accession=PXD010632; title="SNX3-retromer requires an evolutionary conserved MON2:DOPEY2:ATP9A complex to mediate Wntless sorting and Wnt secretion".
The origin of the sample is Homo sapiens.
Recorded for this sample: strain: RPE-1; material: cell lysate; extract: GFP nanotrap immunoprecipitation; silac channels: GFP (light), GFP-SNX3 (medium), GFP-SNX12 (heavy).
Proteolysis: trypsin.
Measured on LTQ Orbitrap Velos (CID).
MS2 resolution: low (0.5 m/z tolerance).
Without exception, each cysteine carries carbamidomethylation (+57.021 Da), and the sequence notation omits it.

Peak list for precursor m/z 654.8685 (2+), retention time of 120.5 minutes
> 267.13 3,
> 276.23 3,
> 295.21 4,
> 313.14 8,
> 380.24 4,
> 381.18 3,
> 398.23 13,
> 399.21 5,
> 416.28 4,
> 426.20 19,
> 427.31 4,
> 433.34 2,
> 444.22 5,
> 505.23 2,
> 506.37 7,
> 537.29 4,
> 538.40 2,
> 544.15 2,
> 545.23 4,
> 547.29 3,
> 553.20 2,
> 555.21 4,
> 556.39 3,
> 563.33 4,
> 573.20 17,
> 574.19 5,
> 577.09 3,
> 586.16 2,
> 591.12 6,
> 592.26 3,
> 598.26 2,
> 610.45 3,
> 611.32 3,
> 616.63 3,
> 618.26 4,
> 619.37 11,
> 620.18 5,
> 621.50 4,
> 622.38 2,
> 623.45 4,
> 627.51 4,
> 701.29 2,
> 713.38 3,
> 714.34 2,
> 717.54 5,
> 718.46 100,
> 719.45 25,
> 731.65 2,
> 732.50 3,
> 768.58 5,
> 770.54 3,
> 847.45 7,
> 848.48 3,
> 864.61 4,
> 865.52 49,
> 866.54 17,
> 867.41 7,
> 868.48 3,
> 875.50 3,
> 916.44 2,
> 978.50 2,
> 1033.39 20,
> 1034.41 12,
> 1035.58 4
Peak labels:
ion	m/z
y4	506.37
y5 +D	621.50
y6 +P	718.46
y7 +F	865.52
b5	444.22
b9	916.44
y7-H2O	847.45
b4-H2O	313.14
b5-H2O	426.20
b6-H2O	573.20
a5	416.28
b5-H2O isotope	427.31
b6-H2O isotope	574.19
y6 isotope	719.45
y7 isotope	866.54
Possible peptides:
  EGSGLFPDLLVR[Label:13C(6)], probability 0.99
Formula: C53[13C]6H95N15O18
Monoisotopic mass: 1307.7181 Da
Precursor error: +3.3 ppm
Cleavages seen: 5 of 11
Protein: Dynein axonemal assembly factor 5 (DNAAF5, Q86Y56)
Position in protein: 815-826
Organism: Homo sapiens
Precursor neutral mass: 1307.722 Da
Stretches of unproven order: E1-L5, L10-R12